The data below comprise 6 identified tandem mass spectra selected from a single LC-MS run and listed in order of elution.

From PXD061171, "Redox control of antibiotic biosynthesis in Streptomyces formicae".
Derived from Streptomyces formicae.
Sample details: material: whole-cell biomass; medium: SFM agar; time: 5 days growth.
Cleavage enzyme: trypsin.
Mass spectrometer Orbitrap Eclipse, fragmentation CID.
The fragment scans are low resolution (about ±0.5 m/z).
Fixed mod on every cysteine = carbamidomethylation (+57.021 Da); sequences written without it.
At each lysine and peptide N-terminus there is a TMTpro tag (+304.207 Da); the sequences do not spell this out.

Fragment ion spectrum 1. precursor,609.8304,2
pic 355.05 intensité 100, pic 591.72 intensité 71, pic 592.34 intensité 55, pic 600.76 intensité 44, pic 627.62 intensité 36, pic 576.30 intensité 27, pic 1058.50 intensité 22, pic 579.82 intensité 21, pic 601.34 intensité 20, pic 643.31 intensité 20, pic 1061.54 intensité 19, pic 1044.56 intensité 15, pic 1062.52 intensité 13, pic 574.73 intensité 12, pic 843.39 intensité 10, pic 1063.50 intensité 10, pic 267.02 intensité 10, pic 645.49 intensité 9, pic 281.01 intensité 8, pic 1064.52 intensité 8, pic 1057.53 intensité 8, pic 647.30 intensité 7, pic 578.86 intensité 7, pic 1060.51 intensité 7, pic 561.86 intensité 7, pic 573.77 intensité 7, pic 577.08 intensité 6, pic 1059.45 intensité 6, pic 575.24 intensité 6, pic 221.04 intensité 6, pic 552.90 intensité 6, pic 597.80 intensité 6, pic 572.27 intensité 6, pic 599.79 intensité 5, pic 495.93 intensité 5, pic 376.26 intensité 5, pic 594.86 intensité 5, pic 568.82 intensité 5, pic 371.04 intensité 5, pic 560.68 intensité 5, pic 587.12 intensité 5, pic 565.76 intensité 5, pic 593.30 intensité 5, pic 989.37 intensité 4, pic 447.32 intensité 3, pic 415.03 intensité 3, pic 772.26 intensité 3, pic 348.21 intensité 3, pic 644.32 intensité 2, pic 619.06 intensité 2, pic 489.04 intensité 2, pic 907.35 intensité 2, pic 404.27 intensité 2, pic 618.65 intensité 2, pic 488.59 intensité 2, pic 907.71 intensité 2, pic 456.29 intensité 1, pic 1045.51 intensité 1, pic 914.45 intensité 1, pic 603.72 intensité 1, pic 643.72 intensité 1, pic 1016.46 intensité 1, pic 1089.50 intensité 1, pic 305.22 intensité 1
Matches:
1. AAEAPYHR 99%
Elemental formula: C48[13C]7H84N14[15N]2O15
Explained intensity: 20%
Bond coverage: 5 of 7
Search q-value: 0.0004
Precursor neutral mass: 1217.646 Da
Order not fixed by the main ion series: P5-H7
Assignments: 600.76 is precursor-H2O++; 576.30 is b3+; 643.31 is y5+; 1044.56 is b7+; 843.39 is y7+; 647.30 is b4+; 572.27 is y4+; 376.26 is b1+; 447.32 is b2+; 772.26 is y6+; 348.21 is a1+; 1045.51 is b7+ isotope

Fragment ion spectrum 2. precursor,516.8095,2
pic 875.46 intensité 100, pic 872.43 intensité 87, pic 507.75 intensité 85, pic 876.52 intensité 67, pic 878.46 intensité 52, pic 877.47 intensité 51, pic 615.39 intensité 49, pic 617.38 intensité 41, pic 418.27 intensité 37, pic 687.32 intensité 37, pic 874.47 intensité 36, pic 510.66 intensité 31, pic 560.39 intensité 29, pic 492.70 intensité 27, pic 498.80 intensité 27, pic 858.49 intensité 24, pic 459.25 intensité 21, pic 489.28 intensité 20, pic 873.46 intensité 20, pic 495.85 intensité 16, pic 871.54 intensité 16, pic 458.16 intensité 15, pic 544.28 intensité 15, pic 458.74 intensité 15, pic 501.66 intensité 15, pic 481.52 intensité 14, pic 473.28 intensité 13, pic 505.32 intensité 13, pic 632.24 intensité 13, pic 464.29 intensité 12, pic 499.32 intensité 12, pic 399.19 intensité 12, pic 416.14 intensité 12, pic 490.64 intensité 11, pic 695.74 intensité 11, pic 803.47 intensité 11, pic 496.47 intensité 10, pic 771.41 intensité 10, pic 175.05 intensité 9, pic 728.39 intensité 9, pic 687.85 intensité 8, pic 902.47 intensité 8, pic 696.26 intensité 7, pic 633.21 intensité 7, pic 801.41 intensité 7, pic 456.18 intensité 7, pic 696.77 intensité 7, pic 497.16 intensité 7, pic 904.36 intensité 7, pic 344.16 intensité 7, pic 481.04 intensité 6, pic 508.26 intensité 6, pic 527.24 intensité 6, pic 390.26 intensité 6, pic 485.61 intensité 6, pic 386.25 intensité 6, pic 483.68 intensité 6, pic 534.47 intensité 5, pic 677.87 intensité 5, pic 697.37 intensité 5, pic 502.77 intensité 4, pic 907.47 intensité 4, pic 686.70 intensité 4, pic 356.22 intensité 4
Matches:
1. LAAGPGSR 99%
Elemental formula: C38[13C]7H78N12[15N]2O13
Explained intensity: 30%
Bond coverage: 6 of 7
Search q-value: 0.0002
Precursor neutral mass: 1031.604 Da
Order not fixed by the main ion series: P5-G6
Assignments: 507.75 is precursor-H2O++; 615.39 is y7+; 617.38 is b4+; 418.27 is b1+; 560.39 is b3+; 858.49 is b7+; 489.28 is b2+; 544.28 is y6+; 473.28 is y5+; 399.19 is y4-NH3+; 416.14 is y4+; 771.41 is b6+; 175.05 is y1+; 456.18 is y5-NH3+; 527.24 is y6-NH3+; 390.26 is a1+

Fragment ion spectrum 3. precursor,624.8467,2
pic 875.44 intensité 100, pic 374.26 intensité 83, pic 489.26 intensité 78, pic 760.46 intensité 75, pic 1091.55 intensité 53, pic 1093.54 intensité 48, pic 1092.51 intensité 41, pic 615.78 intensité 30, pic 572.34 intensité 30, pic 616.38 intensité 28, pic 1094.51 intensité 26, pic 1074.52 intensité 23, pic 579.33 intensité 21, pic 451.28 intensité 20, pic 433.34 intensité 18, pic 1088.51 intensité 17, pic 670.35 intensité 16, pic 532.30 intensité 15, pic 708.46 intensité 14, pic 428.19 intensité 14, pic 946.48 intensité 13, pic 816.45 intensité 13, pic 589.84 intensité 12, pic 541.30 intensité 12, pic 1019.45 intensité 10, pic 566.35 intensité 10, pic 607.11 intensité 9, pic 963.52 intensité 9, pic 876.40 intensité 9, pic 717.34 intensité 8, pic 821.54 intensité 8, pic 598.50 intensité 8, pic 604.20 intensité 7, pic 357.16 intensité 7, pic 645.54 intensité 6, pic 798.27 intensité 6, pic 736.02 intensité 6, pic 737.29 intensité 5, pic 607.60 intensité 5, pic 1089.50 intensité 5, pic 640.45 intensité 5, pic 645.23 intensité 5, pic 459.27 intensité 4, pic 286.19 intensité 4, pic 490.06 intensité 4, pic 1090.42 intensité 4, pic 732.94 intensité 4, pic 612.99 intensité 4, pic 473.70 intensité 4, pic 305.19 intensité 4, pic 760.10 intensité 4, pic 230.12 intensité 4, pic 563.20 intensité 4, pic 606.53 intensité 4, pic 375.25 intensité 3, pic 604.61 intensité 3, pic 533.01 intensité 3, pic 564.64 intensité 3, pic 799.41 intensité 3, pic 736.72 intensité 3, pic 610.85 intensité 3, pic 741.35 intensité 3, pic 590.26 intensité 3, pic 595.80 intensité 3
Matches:
1. QVLDDAQR 99%
Elemental formula: C46[13C]7H90N14[15N]2O18
Explained intensity: 49%
Bond coverage: 7 of 7
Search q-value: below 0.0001
Precursor neutral mass: 1247.679 Da
Order not fixed by the main ion series: none
Assignments: 875.44 is b5+; 374.26 is y3+; 489.26 is y4+; 760.46 is b4+; 615.78 is precursor-H2O++; 1074.52 is b7+; 433.34 is b1+; 532.30 is b2+; 946.48 is b6+; 816.45 is y7+; 876.40 is b5+ isotope; 717.34 is y6+; 604.20 is y5+; 357.16 is y3-NH3+; 645.54 is b3+; 286.19 is y2-NH3+; 490.06 is y4+ isotope; 375.25 is y3+ isotope

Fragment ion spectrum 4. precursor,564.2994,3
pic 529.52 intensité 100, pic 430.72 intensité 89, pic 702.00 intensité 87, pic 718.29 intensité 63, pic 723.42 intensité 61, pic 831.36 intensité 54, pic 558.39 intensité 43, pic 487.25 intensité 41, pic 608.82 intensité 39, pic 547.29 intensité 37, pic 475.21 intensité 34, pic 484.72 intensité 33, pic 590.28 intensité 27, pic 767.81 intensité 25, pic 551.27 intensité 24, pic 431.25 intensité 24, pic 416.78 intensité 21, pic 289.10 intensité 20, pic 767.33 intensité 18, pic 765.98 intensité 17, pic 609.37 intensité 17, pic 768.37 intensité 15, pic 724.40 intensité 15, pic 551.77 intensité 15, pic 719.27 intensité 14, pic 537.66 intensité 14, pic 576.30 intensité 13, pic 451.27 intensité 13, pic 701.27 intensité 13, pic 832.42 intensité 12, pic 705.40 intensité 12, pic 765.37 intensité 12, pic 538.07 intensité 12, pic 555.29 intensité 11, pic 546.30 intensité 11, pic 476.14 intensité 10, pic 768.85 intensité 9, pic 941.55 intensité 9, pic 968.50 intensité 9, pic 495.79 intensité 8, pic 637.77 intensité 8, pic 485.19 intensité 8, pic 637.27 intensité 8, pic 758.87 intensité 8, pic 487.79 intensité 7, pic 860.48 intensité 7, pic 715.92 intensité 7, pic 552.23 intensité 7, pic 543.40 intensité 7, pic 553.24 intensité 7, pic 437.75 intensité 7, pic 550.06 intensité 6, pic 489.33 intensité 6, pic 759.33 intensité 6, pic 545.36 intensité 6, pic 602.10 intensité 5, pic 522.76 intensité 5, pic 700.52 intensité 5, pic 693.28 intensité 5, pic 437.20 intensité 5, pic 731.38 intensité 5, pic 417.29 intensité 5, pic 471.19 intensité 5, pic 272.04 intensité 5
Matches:
1. AISFHLQDGENR 99%
Elemental formula: C67[13C]7H116N20[15N]2O23
Explained intensity: 56%
Bond coverage: 10 of 11
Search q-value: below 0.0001
Precursor neutral mass: 1689.876 Da
Order not fixed by the main ion series: A1-I2
Assignments: 430.72 is b5++; 702.00 is b10++; 718.29 is y6+; 723.42 is b4+; 831.36 is y7+; 487.25 is b6++; 608.82 is b8++; 475.21 is y4+; 484.72 is y8++; 590.28 is y5+; 551.27 is b7++; 289.10 is y2+; 724.40 is b4+ isotope; 719.27 is y6+ isotope; 576.30 is b3+; 701.27 is y6-NH3+; 832.42 is y7+ isotope; 705.40 is b4-H2O+; 476.14 is y4+ isotope; 968.50 is y8+; 637.27 is b9++; 758.87 is b11++; 860.48 is b5+; 489.33 is b2+

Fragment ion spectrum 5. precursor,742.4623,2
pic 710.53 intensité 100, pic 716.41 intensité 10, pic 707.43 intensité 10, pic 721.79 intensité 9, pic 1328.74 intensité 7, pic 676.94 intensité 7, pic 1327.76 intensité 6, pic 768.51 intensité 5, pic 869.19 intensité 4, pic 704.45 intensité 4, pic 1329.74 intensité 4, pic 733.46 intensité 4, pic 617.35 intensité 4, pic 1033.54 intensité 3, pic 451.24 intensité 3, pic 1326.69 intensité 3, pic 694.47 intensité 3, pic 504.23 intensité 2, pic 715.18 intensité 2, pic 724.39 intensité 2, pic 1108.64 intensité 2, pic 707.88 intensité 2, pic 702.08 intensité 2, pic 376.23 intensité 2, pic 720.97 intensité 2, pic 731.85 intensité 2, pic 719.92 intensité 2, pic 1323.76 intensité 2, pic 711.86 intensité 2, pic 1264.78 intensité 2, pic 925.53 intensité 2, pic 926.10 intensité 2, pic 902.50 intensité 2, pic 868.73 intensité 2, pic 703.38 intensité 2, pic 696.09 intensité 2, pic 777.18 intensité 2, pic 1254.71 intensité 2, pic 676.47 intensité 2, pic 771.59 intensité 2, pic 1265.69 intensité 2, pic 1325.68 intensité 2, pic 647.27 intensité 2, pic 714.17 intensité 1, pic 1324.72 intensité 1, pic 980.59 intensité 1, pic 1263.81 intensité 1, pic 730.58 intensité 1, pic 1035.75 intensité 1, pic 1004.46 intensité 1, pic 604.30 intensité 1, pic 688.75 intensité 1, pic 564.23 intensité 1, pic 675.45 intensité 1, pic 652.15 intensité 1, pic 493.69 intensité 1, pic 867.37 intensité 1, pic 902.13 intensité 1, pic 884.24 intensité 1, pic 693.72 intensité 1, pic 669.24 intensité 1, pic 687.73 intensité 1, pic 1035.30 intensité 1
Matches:
1. AQLVGM[Oxidation]LK 90%
Elemental formula: C54[13C]14H120N12[15N]4O17S
Explained intensity: 15%
Bond coverage: 5 of 7
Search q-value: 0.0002
Precursor neutral mass: 1482.910 Da
Order not fixed by the main ion series: G5-L7
Assignments: 716.41 is b4+; 768.51 is y4+; 733.46 is precursor-H2O++; 617.35 is b3+; 1033.54 is b7+; 451.24 is y1+; 694.47 is y3-NH3+; 504.23 is b2+; 1108.64 is y7+; 376.23 is b1+

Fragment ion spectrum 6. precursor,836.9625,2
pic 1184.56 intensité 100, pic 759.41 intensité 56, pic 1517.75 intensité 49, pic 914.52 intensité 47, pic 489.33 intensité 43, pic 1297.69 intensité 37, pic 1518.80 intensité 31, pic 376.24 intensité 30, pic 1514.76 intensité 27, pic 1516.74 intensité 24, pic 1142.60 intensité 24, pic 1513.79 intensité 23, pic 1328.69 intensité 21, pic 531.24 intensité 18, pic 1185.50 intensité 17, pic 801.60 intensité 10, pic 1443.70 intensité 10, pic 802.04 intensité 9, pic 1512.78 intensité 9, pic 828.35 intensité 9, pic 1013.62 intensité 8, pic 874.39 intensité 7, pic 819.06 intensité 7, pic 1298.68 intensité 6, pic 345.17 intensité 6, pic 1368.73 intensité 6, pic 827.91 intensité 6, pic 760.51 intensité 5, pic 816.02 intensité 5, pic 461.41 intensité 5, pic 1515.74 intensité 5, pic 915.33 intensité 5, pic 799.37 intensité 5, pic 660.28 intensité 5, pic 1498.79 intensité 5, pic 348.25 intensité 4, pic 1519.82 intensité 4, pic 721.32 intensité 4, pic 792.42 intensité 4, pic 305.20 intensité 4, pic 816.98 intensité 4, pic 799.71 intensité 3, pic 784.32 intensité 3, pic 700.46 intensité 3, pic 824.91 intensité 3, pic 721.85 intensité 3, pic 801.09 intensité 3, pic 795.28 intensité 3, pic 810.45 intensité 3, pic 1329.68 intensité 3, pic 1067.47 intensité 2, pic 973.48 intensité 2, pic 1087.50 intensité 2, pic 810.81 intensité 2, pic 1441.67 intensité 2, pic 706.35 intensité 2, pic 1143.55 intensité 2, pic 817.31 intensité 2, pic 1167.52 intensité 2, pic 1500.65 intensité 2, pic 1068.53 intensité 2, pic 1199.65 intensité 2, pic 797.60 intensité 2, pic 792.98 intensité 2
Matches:
1. ALPNVDVEGEGLR 99%
Elemental formula: C66[13C]7H122N18[15N]2O24
Explained intensity: 63%
Bond coverage: 11 of 12
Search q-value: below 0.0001
Precursor neutral mass: 1671.910 Da
Order not fixed by the main ion series: G11-L12
Assignments: 1184.56 is y11+; 759.41 is y7+; 914.52 is b6+; 489.33 is b2+; 1297.69 is y12+; 376.24 is b1+; 1142.60 is b8+; 1328.69 is b10+; 531.24 is y5+; 1185.50 is y11+ isotope; 1013.62 is b7+; 874.39 is y8+; 1298.68 is y12+ isotope; 345.17 is y3+; 1368.73 is b11-NH3+; 827.91 is precursor-H2O++; 760.51 is y7+ isotope; 461.41 is a2+; 915.33 is b6+ isotope; 799.37 is b5+; 660.28 is y6+; 1498.79 is b12+; 348.25 is a1+; 700.46 is b4+; 1329.68 is b10+ isotope; 973.48 is y9+; 1087.50 is y10+; 1143.55 is b8+ isotope; 1167.52 is y11-NH3+; 1199.65 is b9+